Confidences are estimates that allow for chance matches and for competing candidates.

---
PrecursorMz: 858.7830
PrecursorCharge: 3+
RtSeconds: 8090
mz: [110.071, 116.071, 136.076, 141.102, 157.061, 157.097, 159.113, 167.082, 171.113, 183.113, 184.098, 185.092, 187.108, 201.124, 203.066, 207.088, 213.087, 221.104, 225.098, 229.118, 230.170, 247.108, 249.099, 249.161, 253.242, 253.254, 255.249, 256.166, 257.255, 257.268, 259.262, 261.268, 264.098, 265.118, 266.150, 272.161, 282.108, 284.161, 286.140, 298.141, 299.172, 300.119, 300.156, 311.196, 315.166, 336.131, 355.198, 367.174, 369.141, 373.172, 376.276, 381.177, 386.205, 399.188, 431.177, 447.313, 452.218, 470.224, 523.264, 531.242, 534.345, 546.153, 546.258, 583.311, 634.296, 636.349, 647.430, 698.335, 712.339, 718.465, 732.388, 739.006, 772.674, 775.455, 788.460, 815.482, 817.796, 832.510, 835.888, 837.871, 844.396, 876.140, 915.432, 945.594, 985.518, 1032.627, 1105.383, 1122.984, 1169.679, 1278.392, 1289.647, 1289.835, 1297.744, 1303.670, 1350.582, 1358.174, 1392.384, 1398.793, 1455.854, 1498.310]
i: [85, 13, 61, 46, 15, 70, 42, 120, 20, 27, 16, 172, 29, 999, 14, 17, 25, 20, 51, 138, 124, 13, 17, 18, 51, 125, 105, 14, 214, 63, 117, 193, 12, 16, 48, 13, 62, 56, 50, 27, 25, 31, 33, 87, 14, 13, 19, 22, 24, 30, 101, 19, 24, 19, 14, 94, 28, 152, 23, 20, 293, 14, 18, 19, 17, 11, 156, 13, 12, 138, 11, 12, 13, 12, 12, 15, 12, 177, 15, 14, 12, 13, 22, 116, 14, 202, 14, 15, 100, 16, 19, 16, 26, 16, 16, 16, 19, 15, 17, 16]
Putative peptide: DISDPSVADIYTQHSLNAISAK(+229.16) - confident
PTMs: a TMT 6/10/11-plex tag on K22; Formula: C109[13C]4H181N28[15N]O39; Calculated mass: 2573.3176 Da; Precursor mass error: +3.7 ppm; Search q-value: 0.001; Observed mass: 2573.327 Da; Residues the ladder does not order: D1-I2, S3-D4, P5-Y11
Fragment assignments: y(1) +K(+229.16) = 376.276, y(2) +A = 447.313, y(3) +S = 534.345, y(4) +I = 647.430, y(5) +A = 718.465, y(6) +N = 832.510, y(7) +L = 945.594, y(8) +S = 1032.627, y(9) +H = 1169.679, y(10) +Q = 1297.744, y(11) +T = 1398.793, b(2) +DI = 229.118, b(4) +SD = 431.177, y(6)-17 = 815.482, b(3)-18 = 298.141, a(2) = 201.124, internal PS-28 = 157.097, internal SV-28 = 159.113, internal PS-18 = 167.082, internal VA = 171.113, internal PS = 185.092, internal SV = 187.108, internal SD = 203.066, internal HS-18 = 207.088, internal DP = 213.087, internal HS = 225.098, internal YT-18 = 247.108, internal YT = 265.118, internal PSV-18 = 266.150, internal AIS = 272.161, internal SDP-18 = 282.108, internal PSV = 284.161, internal VAD = 286.140, internal LNA = 299.172, internal SDP = 300.119, internal ADI = 300.156, internal SLN = 315.166, internal PSVA = 355.198, internal TQH = 367.174, internal SVAD = 373.172, internal SLNA = 386.205, internal DPSV = 399.188, internal PSVAD = 470.224, internal PSVADI = 583.311, immonium H = 110.071, immonium Y = 136.076, whole tag = 230.170

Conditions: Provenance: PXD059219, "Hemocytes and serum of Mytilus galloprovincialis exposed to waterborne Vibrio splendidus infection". Organism: Mytilus galloprovincialis. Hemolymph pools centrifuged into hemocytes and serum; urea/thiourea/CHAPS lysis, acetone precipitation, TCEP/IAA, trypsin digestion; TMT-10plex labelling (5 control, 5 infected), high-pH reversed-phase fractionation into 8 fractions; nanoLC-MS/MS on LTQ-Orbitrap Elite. Cleaved with trypsin. Spectra were acquired on LTQ Orbitrap Elite.